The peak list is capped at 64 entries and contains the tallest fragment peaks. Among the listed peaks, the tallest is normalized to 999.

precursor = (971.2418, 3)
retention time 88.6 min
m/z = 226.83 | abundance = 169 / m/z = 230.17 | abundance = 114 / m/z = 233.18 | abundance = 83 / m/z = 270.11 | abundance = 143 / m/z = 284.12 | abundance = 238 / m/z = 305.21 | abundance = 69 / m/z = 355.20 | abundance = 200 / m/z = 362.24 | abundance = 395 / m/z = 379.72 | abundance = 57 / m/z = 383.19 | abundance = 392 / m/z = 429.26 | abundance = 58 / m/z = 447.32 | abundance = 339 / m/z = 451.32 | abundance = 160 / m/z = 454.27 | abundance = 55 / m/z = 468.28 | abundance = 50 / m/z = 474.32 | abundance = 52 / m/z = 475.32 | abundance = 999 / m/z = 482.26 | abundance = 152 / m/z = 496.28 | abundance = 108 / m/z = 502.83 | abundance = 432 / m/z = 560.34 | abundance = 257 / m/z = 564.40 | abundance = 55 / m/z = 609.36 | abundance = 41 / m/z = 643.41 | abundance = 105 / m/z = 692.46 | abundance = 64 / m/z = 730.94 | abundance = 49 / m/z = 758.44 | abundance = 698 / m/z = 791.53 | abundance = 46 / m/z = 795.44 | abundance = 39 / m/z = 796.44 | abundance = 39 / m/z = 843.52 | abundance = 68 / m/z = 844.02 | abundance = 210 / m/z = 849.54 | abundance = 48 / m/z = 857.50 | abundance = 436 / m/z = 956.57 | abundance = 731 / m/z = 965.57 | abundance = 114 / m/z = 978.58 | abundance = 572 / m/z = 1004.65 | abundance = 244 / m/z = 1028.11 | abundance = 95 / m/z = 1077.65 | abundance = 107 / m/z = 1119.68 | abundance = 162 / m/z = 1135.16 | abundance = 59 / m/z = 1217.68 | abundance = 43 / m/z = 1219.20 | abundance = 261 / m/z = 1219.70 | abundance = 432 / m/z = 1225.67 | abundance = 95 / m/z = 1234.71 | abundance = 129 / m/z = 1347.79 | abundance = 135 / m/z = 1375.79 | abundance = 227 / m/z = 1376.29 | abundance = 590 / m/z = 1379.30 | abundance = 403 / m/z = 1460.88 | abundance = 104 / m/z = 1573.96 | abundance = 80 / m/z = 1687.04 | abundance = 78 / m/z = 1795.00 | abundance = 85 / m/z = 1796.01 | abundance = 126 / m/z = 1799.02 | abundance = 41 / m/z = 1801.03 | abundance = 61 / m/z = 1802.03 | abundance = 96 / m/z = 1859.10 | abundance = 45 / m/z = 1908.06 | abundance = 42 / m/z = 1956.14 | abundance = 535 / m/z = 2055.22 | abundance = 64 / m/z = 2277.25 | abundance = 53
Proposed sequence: [TMTpro]-GLPADVVPGDILLLDDGRVQLK[TMTpro]
How sure: 0.99
Calculated monoisotopic mass: 2910.7039 Da
Explained intensity: 78%
Cleavages seen: 19 of 21
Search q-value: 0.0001
Order not shown by the fragments: P3-A4, G9-D10
Fragment ions:
m/z = 226.83 | abundance = 169 | label = ? / m/z = 230.17 | abundance = 114 | label = ? / m/z = 233.18 | abundance = 83 | label = ? / m/z = 270.11 | abundance = 143 | label = int. PGD / m/z = 284.12 | abundance = 238 | label = int. PAD / m/z = 305.21 | abundance = 69 | label = cleaved tag / m/z = 355.20 | abundance = 200 | label = ? / m/z = 362.24 | abundance = 395 | label = b1 / m/z = 379.72 | abundance = 57 | label = ? / m/z = 383.19 | abundance = 392 | label = int. PADV / m/z = 429.26 | abundance = 58 | label = ? / m/z = 447.32 | abundance = 339 | label = a2 / m/z = 451.32 | abundance = 160 | label = y1 / m/z = 454.27 | abundance = 55 | label = ? / m/z = 468.28 | abundance = 50 | label = ? / m/z = 474.32 | abundance = 52 | label = y5^2+ / m/z = 475.32 | abundance = 999 | label = b2 / m/z = 482.26 | abundance = 152 | label = int. PADVV / m/z = 496.28 | abundance = 108 | label = int. PGDIL / m/z = 502.83 | abundance = 432 | label = y6^2+ / m/z = 560.34 | abundance = 257 | label = y7^2+ / m/z = 564.40 | abundance = 55 | label = y2 / m/z = 609.36 | abundance = 41 | label = int. PGDILL / m/z = 643.41 | abundance = 105 | label = b4 / m/z = 692.46 | abundance = 64 | label = y3 / m/z = 730.94 | abundance = 49 | label = y10^2+ / m/z = 758.44 | abundance = 698 | label = b5 / m/z = 791.53 | abundance = 46 | label = y4 / m/z = 795.44 | abundance = 39 | label = ? / m/z = 796.44 | abundance = 39 | label = ? / m/z = 843.52 | abundance = 68 | label = ? / m/z = 844.02 | abundance = 210 | label = y12^2+ / m/z = 849.54 | abundance = 48 | label = ? / m/z = 857.50 | abundance = 436 | label = b6 / m/z = 956.57 | abundance = 731 | label = b7 / m/z = 965.57 | abundance = 114 | label = precursor-NH3^3+ / m/z = 978.58 | abundance = 572 | label = y15^2+ / m/z = 1004.65 | abundance = 244 | label = y6 / m/z = 1028.11 | abundance = 95 | label = y16^2+ / m/z = 1077.65 | abundance = 107 | label = y17^2+ / m/z = 1119.68 | abundance = 162 | label = y7 / m/z = 1135.16 | abundance = 59 | label = y18^2+ / m/z = 1217.68 | abundance = 43 | label = y8-NH3 / m/z = 1219.20 | abundance = 261 | label = y20^2+ / m/z = 1219.70 | abundance = 432 | label = y20^2+ M+1 / m/z = 1225.67 | abundance = 95 | label = b10 / m/z = 1234.71 | abundance = 129 | label = y8 / m/z = 1347.79 | abundance = 135 | label = y9 / m/z = 1375.79 | abundance = 227 | label = ? / m/z = 1376.29 | abundance = 590 | label = ? / m/z = 1379.30 | abundance = 403 | label = ? / m/z = 1460.88 | abundance = 104 | label = y10 / m/z = 1573.96 | abundance = 80 | label = y11 / m/z = 1687.04 | abundance = 78 | label = y12 / m/z = 1795.00 | abundance = 85 | label = ? / m/z = 1796.01 | abundance = 126 | label = ? / m/z = 1799.02 | abundance = 41 | label = ? / m/z = 1801.03 | abundance = 61 | label = ? / m/z = 1802.03 | abundance = 96 | label = ? / m/z = 1859.10 | abundance = 45 | label = y14 / m/z = 1908.06 | abundance = 42 | label = b16 / m/z = 1956.14 | abundance = 535 | label = y15 / m/z = 2055.22 | abundance = 64 | label = y16 / m/z = 2277.25 | abundance = 53 | label = ?

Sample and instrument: The peptides result from digestion with trypsin. Measurements were performed with Orbitrap Fusion Lumos as the instrument.